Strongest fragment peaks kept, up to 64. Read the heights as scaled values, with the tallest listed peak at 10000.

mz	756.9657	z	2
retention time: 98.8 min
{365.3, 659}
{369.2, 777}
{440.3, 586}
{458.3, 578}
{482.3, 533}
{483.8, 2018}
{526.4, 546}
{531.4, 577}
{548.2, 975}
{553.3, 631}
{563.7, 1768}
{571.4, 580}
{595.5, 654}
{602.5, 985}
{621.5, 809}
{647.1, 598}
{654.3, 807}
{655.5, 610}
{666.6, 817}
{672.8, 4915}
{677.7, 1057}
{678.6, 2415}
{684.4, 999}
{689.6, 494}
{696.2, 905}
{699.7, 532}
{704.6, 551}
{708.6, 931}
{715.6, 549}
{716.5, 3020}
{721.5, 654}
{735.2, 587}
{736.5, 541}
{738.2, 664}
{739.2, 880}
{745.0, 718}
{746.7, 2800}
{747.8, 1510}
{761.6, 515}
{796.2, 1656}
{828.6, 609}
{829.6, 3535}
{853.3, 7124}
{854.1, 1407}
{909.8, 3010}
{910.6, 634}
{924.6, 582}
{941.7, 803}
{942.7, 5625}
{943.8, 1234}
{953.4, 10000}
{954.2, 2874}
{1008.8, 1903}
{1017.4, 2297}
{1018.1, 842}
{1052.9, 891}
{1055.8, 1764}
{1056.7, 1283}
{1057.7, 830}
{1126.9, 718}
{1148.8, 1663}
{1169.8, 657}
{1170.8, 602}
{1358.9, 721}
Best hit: ASLDAILLNAR(+10.01)PIK(+8.01)
Reliability: 0.99
Precursor mass error: +0.9 ppm; Bond coverage: 11 of 13; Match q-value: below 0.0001; From protein: Bifunctional protein PyrR (pyrR, A6QG99); Species: Staphylococcus aureus; Order taken from the database: S2-L3, P12-I13
Peak annotations:
mz,ion
365.3,y3
369.2,b4-H2O
440.3,b5-H2O
458.3,b5
531.4,y4
553.3,b6-H2O
571.4,b6
602.5,y5
621.5,y11²⁺
684.4,b7
716.5,y6
721.5,y13²⁺
829.6,y7
924.6,y8-H2O
942.7,y8
943.8,y8+i
1055.8,y9
1056.7,y9+i
1126.9,y10
1148.8,b11
1358.9,b13

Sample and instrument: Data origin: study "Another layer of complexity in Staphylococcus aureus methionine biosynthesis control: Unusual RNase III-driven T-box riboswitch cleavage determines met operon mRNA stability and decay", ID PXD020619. organism=Staphylococcus aureus subsp. aureus str. Newman. Glass-bead lysis, TCEP reduction, iodoacetamide alkylation, tryptic in-solution digest, C18 ZipTip desalting; nanoLC (20 cm C18, 180 min acetonitrile gradient) on Orbitrap Elite/Velos Pro, full scan at 60,000 resolution, top-20 CID MS/MS in ion trap. Digestion: trypsin. Method used for fragmentation: CID. Fragment m/z values are accurate only to about 0.5.